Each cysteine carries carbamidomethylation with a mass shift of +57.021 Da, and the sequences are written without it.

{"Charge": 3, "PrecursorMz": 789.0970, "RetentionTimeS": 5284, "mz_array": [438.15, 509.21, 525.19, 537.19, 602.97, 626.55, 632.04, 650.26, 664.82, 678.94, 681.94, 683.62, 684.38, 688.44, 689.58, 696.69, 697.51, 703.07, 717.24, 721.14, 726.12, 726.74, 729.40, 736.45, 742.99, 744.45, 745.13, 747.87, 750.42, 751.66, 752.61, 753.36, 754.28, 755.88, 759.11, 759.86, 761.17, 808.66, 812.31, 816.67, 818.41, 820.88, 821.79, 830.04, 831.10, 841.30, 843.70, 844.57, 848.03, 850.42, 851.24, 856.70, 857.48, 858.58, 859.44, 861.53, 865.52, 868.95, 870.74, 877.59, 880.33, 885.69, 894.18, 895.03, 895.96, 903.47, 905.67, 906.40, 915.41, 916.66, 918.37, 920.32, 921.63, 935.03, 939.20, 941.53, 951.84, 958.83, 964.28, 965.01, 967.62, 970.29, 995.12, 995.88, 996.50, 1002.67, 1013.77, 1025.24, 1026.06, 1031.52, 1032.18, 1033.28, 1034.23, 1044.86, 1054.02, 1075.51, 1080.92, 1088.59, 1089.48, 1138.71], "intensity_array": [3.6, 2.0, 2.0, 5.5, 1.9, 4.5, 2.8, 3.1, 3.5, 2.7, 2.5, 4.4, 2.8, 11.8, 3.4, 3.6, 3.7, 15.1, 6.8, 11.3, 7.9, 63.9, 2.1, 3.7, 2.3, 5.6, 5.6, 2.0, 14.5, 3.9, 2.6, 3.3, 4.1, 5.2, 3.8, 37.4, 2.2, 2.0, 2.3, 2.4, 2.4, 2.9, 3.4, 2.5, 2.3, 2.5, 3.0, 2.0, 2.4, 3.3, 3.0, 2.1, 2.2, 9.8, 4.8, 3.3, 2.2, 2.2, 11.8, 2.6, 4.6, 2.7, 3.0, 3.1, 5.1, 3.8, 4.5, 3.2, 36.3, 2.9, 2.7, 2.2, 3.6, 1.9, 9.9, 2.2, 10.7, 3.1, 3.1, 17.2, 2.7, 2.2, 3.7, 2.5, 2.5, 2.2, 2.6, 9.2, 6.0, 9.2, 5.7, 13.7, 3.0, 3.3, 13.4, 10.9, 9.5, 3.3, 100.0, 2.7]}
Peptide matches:
* DGQHVIGARNTLLERQLFGAVA [0.99]
Modified residues: none
Formula: C103H169N33O31
Error: +1.2 ppm
Share of listed intensity explained: 55%
Backbone bonds with an ion: 10 of 21
Species: Schizosaccharomyces pombe
Precursor neutral mass: 2364.269 Da
Order not shown by the fragments: D1-Q3, G7-E14, R15-L17
Peaks accounted for:
- y8, 861.53
- y16(2+), 858.58
- y17(2+), 915.41
- y18(2+), 965.01
- y19(2+), 1033.28
- b4, 438.15
- b5, 537.19
- b17(2+), 951.84
- b18(2+), 1025.24
- b19(2+), 1054.02
- b19(3+), 703.07
- b20(2+), 1089.48
- b20(3+), 726.74
- b21(3+), 759.86
- b10-17, 1031.52
- a8, 750.42
- b13(2+) or y7-17, 688.44

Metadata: Origin (species): Schizosaccharomyces pombe OY26. The study compares proteases alternative to trypsin (elastase, AspN, GluC, chymotrypsin, proteinase K), alone or in sequential digestion with trypsin, for protein identification and sequence coverage in fission yeast whole cell lysates. The runs deposited here are replicate digests of one lysate with AspN or GluC. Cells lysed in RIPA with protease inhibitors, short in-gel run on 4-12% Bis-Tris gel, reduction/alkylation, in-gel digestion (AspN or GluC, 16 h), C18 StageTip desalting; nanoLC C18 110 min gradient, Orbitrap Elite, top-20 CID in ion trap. Experimental condition: strain: oy26; material: whole cell lysate; extract: in-gel digest with AspN. Protein digestion was performed with Asp-N. Mass spectrometer LTQ Orbitrap Elite, fragmentation CID. MS2 resolution: low (0.5 m/z tolerance).